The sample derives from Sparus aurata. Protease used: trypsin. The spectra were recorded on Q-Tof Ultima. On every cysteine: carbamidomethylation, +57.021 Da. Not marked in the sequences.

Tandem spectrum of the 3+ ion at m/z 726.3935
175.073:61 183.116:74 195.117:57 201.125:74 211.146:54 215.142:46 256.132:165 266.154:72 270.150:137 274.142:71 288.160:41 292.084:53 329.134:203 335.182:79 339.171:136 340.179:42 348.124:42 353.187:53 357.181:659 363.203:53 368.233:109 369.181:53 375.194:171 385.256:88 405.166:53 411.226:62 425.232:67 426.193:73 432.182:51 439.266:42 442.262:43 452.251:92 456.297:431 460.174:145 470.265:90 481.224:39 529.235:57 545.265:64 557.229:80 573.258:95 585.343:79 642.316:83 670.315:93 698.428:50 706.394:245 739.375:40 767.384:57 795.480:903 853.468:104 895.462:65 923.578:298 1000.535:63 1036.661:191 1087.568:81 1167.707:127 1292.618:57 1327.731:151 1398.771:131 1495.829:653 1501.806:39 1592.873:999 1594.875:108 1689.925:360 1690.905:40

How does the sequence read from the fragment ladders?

The precursor, m/z 726.3935 with charge state 3+, has neutral mass 2176.159 Da.

y ladder (C-terminus first), start = water + proton (19.018):
y ion 385.256: +366.238 = unidentified residues
y ion 456.297: +71.041 = A
y ion 698.428: +242.131 = a gap that fits E + L/I, or K + N (order open)
y ion 795.480: +97.052 = P
y ion 923.578: +128.098 = K
y ion 1036.661: +113.083 = L/I
y ion 1167.707: +131.046 = M
y ion 1327.731: +160.024 = C(+57.02)
y ion 1398.771: +71.040 = A
y ion 1495.829: +97.058 = P
y ion 1689.925: +194.096 = a gap that fits G + H, or P + P (order open)
What remains between the final y ion and the whole peptide (MH+)? 487.24 = unidentified residues

In the b series, reading runs from the N-terminus and begins at a proton (1.007):
b2 175.073: +174.066 = a mass that would fit S + S
b3 274.142: +99.069 = V
b4 375.194: +101.052 = T
b ion 1592.873: +1217.679 = unidentified residues

The complement of y 1689.925 lies 113.05 from b 375.194: L/I
The complement of y 698.428 lies 113.13 from b 1592.873: L/I
The complement of y 456.297 lies 129.00 from b 1592.873: E

The steps fix {174.066}VTL{194.096}PACMLKPLEA{366.238}, where a mass stands for residues that they leave open. Read L as L or I.

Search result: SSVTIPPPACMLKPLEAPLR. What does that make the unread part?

174.066 = SS (calculated 174.064)
194.096 = PP (calculated 194.106)
366.238 = PLR (calculated 366.238)
The peptide's calculated mass is 2176.175 Da.

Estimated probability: 99%
Explained peaks: 385.256 [y3+] | 456.297 [y4+] | 698.428 [y6+] | 795.480 [y7+] | 923.578 [y8+] | 1036.661 [y9+] | 1167.707 [y10+] | 1327.731 [y11+] | 1398.771 [y12+] | 1495.829 [y13+] | 1689.925 [y15+] | 175.073 [b2+] | 274.142 [b3+] | 375.194 [b4+] | 1592.873 [b15+] | 368.233 [y3-NH3+] | 439.266 [y4-NH3+] | 256.132 [b3-H2O+] | 357.181 [b4-H2O+] | 470.265 [b5-H2O+] | 183.116 [internal-VT-H2O] | 195.117 [internal-PP] | 201.125 [internal-VT] | 211.146 [internal-IP] | 215.142 [internal-TI] | 266.154 [internal-PPA] | 270.150 [internal-SVT-H2O] | 288.160 [internal-SVT] | 292.084 [internal-CM] | 329.134 [internal-PAC] | 363.203 [internal-PPPA] | 405.166 [internal-CML] | 411.226 [internal-PLEA] | 460.174 [internal-PACM] | 557.229 [internal-PPACM] | 573.258 [internal-PACML] | 670.315 [internal-PPACML] | 1690.905 [y15+ isotope]